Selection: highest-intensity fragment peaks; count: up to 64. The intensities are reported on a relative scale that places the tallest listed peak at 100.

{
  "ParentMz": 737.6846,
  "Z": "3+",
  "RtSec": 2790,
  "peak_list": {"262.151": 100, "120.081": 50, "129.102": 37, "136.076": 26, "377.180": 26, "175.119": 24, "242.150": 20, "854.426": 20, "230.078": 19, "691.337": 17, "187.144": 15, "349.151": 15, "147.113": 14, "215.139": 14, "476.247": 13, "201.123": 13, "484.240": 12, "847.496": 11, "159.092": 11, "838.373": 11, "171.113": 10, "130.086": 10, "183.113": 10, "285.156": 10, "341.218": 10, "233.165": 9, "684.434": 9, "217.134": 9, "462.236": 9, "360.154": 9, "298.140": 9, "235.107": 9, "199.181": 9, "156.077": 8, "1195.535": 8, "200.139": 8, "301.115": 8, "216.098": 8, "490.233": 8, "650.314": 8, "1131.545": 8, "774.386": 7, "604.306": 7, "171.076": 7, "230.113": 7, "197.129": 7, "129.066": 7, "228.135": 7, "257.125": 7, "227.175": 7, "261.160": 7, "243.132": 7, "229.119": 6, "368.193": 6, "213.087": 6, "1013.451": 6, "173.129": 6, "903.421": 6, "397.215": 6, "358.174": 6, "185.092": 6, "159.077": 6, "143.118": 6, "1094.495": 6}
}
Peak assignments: 262.151 y2; 120.081 F immonium; 377.180 y3; 175.119 y1; 230.078 b3; 691.337 y6; 476.247 y4; 838.373 y7; 285.156 GNI internal; 341.218 NII internal; 462.236 a5; 360.154 y3-NH3; 1195.535 y11; 301.115 EGN internal; 490.233 b5; 1131.545 y11-CH4SO; 604.306 y5; 230.113 y4-NH3^2; 257.125 GAQ internal; 903.421 b9; 358.174 TGAQ internal; 1094.495 y10
Best match: GGDFLEGNIITGAQM(ox)SQVN(deam)SR
P(correct): 0.99
Chemical formula: C91H147N27O35S | Theoretical neutral mass: 2210.0274 Da | Explained intensity: 46% | Bonds covered: 12 of 20 | Neutral mass: 2210.032 Da | Order not fixed by the main ion series: G1-D3, F4-L5, E6-I9, G12-Q14

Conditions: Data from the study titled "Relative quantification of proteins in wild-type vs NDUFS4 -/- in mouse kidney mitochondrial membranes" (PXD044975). Organism of origin: Mus musculus. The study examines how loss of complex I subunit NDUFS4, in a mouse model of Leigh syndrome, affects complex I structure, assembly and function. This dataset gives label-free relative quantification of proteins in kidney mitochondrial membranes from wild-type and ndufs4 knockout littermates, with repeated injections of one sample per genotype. The enzyme used for digestion was trypsin. Peptides were fragmented with HCD and the spectra were recorded on Q Exactive HF.